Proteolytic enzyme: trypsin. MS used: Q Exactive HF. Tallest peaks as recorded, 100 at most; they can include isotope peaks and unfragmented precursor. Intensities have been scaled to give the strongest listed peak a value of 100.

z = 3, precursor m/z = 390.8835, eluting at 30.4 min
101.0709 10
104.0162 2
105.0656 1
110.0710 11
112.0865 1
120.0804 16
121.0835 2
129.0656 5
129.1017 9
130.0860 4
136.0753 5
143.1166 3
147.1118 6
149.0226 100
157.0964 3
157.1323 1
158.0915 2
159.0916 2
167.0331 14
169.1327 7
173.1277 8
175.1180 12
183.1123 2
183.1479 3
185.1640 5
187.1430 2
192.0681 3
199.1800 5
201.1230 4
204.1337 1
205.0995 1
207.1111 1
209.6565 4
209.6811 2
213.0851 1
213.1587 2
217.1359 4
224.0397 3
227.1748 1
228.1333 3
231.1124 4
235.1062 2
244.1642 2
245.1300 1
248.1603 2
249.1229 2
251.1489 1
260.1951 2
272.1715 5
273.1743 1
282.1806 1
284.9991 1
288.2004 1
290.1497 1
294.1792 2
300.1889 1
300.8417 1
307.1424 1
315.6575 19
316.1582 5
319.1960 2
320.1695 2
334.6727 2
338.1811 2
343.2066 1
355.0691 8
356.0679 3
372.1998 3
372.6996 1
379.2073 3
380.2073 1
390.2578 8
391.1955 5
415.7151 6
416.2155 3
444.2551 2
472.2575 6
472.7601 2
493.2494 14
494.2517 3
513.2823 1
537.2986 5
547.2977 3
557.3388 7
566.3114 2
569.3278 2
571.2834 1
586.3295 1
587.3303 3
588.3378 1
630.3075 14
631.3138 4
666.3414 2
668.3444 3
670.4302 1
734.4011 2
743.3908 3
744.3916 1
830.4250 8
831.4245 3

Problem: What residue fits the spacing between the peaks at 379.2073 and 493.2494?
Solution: A gap of 114.0421 fits asparagine (N), residue mass 114.0429.

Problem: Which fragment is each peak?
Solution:
mz,ion
175.12,y(1)
379.21,y(3)
493.25,y(4)
630.31,y(5)
315.66,y(5)^2+
743.39,y(6)
372.20,y(6)^2+
830.43,y(7)
415.72,y(7)^2+
472.26,y(8)^2+
129.07,b(2)
228.13,b(3)
158.09,y(1)-NH3
307.14,y(5)-NH3^2+
513.28,y(9)-NH3^2+
101.07,a(2)
282.18,int(VLS-H2O)
300.19,int(VLS)
320.17,int(SIH-H2O)
338.18,int(SIH)
110.07,imm. H
112.09,imm. R-NH3
120.08,imm. F
121.08,imm. F iso1
316.16,y(5)^2+ iso1
372.70,y(6)^2+ iso1
380.21,y(3) iso1
416.22,y(7)^2+ iso1
472.76,y(8)^2+ iso1
494.25,y(4) iso1
631.31,y(5) iso1
744.39,y(6) iso1
831.42,y(7) iso1

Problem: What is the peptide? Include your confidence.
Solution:
1. GAVLSIHNGFR (0.99)

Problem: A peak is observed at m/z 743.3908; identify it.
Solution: The signal at m/z 743.3908 corresponds to y(6), namely the last 6 residues (IHNGFR), charge 1+.